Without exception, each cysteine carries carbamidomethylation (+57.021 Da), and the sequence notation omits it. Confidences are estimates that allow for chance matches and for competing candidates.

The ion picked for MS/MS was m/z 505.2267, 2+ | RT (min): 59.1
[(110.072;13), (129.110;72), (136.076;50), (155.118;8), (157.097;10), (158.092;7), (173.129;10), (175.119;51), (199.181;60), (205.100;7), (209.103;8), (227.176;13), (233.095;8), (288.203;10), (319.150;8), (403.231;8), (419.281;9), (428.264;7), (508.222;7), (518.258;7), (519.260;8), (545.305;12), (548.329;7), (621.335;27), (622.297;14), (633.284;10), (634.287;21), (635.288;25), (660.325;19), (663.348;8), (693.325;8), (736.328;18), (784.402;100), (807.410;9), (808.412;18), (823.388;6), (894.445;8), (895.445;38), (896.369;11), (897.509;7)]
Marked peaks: 158.092 y1-NH3; 175.119 y1; 508.222 y4; 633.284 b5; 736.328 y6; 896.369 y7
Peptide matches:
* ICDLMSDR [90%]
Theoretical neutral mass: 1008.4369 Da
Error: +2.0 ppm
Organism: Homo sapiens
Neutral mass: 1008.439 Da
Order not fixed by the main ion series: D3-L4, S6-D7

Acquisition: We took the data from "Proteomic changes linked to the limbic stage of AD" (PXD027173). Derived from Homo sapiens. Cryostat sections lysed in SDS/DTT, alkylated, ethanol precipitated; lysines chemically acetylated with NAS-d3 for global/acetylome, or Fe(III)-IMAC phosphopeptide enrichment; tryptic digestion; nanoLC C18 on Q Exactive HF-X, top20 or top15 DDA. The sample was digested using trypsin. Precursors were fragmented using HCD.